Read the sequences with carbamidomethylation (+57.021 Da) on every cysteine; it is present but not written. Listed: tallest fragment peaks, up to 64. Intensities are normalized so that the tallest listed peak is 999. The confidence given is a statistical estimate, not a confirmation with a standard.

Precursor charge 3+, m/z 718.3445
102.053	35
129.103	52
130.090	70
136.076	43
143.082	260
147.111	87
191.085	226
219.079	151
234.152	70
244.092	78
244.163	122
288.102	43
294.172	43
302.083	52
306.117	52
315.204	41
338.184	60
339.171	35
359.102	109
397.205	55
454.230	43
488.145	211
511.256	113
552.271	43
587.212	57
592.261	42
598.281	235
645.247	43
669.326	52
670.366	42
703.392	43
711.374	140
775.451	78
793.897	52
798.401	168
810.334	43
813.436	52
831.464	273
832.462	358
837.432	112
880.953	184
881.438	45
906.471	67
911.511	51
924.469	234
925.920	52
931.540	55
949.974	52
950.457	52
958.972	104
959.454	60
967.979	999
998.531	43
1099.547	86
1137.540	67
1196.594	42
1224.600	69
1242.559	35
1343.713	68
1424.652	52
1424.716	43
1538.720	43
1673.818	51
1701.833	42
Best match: SMSSSSSRPFTSLSLSGGYSK [high]
PTMs: none; Formula: C90H145N25O34S; Calculated mass: 2152.0106 Da; Backbone bonds with an ion: 16 of 20; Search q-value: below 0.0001; Neutral mass: 2152.012 Da; Order not fixed by the main ion series: S1-M2, S7-R8, P9-F10, Y19-S20
Peak labels:
m/z 129.103: y(1)-H2O+
m/z 136.076: imm Y
m/z 147.111: y(1)+
m/z 191.085: a(2)+
m/z 219.079: b(2)+
m/z 288.102: b(3)-H2O+
m/z 306.117: b(3)+
m/z 397.205: y(3)+
m/z 454.230: y(4)+
m/z 511.256: y(5)+
m/z 598.281: y(6)+
m/z 711.374: y(7)+
m/z 793.897: y(15)++
m/z 798.401: y(8)+
m/z 810.334: b(8)+
m/z 837.432: y(16)++
m/z 880.953: y(17)++
m/z 924.469: y(18)++
m/z 958.972: y(19)-H2O++
m/z 959.454: y(19)-NH3++
m/z 967.979: y(19)++
m/z 998.531: y(10)+
m/z 1099.547: y(11)+
m/z 1242.559: b(12)+
m/z 1424.652: b(14)-H2O+
m/z 1538.720: b(15)-NH3+
m/z 1673.818: y(16)+

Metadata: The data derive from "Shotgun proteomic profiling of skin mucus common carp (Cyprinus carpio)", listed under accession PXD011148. The sample is from Cyprinus carpio. Sample details: material: skin mucus; treatment: Ichthyophthirius multifiliis exposure by cohabitation; time: 1 day post-exposure; group: exposed 1 day. Digestion enzyme: trypsin. Spectrometer: TripleTOF 5600.